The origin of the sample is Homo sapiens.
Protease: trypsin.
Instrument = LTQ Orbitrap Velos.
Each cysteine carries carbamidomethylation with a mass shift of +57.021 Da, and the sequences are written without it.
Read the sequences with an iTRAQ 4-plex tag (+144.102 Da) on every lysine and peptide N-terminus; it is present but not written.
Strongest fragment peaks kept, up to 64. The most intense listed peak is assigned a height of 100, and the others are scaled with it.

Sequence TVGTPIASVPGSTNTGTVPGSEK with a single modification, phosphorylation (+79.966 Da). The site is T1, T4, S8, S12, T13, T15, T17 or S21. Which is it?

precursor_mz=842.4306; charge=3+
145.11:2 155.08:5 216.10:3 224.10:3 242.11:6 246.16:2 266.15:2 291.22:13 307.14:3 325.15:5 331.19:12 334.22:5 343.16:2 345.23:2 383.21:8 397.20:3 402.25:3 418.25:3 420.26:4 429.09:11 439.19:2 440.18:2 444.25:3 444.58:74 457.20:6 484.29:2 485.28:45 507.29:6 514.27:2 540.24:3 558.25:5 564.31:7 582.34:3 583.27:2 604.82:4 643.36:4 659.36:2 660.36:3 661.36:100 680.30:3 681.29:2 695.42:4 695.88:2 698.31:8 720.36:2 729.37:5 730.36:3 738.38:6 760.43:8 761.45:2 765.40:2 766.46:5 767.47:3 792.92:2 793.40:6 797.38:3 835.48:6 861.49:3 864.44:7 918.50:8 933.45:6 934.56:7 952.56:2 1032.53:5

Evidence: b1 at 246.16 and b2 at 345.23. Fits T4. Does not fit T1. b4 at 583.27, b6 at 793.40 and b7 at 864.44 can be explained by T4 but not by S8. Ion(s) y14²⁺ at 738.38, b6 at 793.40 and b7 at 864.44: match for T4, no match for S12. The site is T4, that is, TVGT[Phospho]PIASVPGSTNTGTVPGSEK.

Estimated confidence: very high
Fragment assignments:
y1 291.22
y2 420.26
y3 507.29
y4 564.31
y5 661.36
y5²⁺ 331.19
y6 760.43
y7 861.49
y8 918.50
y14²⁺ 738.38
b1 246.16
b2 345.23
b3 402.25
b4 583.27
b6 793.40
b7 864.44
y5-H2O 643.36
y14-H2O²⁺ 729.37
b4-H3PO4 485.28
b5-H3PO4 582.34
b6-H3PO4 695.42
b7-H3PO4 766.46
b8-H2O 933.45
b9-H3PO4 952.56
b9-H2O 1032.53
a6 765.40
internal-PG 155.08
internal-TN 216.10
internal-PGS-H2O 224.10
internal-PGS 242.11
internal-PGST 343.16
internal-PGSTN 457.20
internal-PGSTNT 558.25
cleaved tag 145.11
y6 isotope 761.45
b7-H3PO4 isotope 767.47